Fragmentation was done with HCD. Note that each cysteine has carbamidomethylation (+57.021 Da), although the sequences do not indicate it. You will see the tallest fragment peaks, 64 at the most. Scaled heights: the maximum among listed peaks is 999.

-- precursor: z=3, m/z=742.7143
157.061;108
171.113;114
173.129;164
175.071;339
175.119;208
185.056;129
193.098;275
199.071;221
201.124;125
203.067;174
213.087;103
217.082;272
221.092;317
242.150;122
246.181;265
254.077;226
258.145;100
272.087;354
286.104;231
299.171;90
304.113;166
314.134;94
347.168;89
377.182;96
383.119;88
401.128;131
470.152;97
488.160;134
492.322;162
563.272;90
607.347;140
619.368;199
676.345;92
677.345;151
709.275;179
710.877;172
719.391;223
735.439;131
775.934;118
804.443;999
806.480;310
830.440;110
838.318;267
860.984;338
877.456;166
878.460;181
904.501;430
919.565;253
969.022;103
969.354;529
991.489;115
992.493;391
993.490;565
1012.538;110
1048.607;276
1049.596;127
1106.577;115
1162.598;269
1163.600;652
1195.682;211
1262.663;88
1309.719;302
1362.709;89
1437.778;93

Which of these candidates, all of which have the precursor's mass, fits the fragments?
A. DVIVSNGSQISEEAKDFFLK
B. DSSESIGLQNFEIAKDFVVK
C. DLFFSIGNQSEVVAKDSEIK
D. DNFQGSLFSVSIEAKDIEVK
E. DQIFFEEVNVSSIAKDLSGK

Select B (DSSESIGLQNFEIAKDFVVK). Per candidate, the matched b and y ions number 0 for A, 19 for B, 1 for C, 1 for D and 0 for E.

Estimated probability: 99%
What each peak is: [(171.11, "internal IG"), (173.13, "y3++"), (175.07, "a2"), (185.06, "b2-H2O"), (199.07, "internal SE-H2O"), (201.12, "internal SI"), (203.07, "b2"), (217.08, "internal SE"), (242.15, "internal LQ"), (246.18, "y2"), (258.15, "internal SIG"), (272.09, "b3-H2O"), (286.10, "internal SSE-H2O"), (299.17, "internal GLQ"), (304.11, "internal SSE"), (401.13, "b4-H2O"), (488.16, "b5-H2O"), (492.32, "y4"), (607.35, "y5"), (710.88, "y12-NH3++"), (719.39, "y12++"), (735.44, "y6"), (775.93, "y13++"), (804.44, "y14++"), (806.48, "y7"), (860.98, "y15++"), (904.50, "y16++"), (919.57, "y8"), (969.02, "y17++"), (1012.54, "y18++"), (1048.61, "y9"), (1195.68, "y10"), (1309.72, "y11"), (1437.78, "y12")]